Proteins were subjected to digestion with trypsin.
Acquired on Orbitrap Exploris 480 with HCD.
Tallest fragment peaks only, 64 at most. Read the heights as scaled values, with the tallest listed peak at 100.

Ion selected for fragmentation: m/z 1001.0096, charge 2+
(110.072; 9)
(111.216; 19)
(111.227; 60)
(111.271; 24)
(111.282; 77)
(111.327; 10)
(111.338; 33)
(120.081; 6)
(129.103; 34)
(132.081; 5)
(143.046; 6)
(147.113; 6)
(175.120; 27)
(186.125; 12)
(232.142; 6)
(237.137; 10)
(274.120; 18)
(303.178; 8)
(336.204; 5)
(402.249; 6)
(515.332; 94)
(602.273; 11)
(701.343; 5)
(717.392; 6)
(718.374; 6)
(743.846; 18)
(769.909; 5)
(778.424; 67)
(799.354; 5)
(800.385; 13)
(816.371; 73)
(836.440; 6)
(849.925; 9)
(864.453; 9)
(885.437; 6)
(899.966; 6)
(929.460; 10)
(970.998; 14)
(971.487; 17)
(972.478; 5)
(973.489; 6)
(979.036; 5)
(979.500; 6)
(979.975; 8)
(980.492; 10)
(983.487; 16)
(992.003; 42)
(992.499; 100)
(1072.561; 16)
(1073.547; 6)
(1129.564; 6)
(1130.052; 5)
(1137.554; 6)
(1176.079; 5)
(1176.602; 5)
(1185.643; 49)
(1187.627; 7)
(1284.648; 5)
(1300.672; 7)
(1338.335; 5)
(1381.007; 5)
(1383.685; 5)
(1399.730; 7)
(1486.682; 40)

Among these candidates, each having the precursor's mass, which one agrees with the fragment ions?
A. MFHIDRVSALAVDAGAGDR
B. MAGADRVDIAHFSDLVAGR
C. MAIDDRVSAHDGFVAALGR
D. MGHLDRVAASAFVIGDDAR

MAGADRVDIAHFSDLVAGR, option B. Matching b and y ions: 2 for A, 23 for B, 4 for C and 1 for D.

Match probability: 0.99
Annotated peaks: 110.072 H immonium; 120.081 F immonium; 175.120 y1; 232.142 y2; 303.178 y3; 402.249 y4; 515.332 y5; 602.273 b6; 701.343 b7; 717.392 y7; 743.846 b14 2+; 769.909 y14-NH3 2+; 778.424 y14 2+; 800.385 b15 2+; 816.371 b8; 849.925 b16 2+; 864.453 y8; 885.437 b17 2+; 899.966 y17 2+; 929.460 b9; 992.003 precursor-H2O 2+; 992.499 precursor-NH3 2+; 1072.561 y10; 1137.554 b11; 1185.643 y11; 1300.672 y12; 1399.730 y13; 1486.682 b14